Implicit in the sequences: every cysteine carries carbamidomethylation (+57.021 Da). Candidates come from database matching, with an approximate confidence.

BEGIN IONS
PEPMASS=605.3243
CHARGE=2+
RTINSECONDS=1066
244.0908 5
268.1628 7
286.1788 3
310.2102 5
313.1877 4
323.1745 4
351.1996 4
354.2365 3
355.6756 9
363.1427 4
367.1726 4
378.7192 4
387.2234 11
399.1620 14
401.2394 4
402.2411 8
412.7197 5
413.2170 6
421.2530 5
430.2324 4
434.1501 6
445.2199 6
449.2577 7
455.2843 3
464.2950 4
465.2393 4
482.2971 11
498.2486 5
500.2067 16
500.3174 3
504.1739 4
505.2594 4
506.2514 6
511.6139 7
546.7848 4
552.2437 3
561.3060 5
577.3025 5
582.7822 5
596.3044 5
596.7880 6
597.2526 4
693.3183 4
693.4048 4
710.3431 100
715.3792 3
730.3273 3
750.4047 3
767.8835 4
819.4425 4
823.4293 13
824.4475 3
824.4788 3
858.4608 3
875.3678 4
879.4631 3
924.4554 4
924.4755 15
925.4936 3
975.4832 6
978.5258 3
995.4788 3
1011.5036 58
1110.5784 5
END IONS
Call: VVSTLPITHQD, 99%
Mods: none | Molecular formula: C53H88N14O18 | Bonds covered: 7 of 10 | Neutral mass: 1208.634 Da | Specificity: one end was not made by the enzyme | Order not shown by the fragments: P6-I7, H9-D11
Assignments: 710.3431 y6 | 1011.5036 y9 | 500.2067 y4 | 924.4755 y8 | 399.1620 y3 | 823.4293 y7 | 482.2971 b5-H2O | 387.2234 b4 | 355.6756 y6²⁺ | 268.1628 b3-H2O | 506.2514 y9²⁺ | 1110.5784 y10 | 244.0908 y2-H2O | 401.2394 VSTL internal | 693.3183 y6-NH3 | 367.1726 THQ internal | 546.7848 y10-H2O²⁺ | 286.1788 b3

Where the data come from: Sample: Homo sapiens. Recorded for this sample: strain: HIEC-6; treatment: anti-Golm1 (GP73) antibody pull-down; extract: immunoprecipitation. The protease here was trypsin. Instrument: Bruker Daltonics timsTOF series.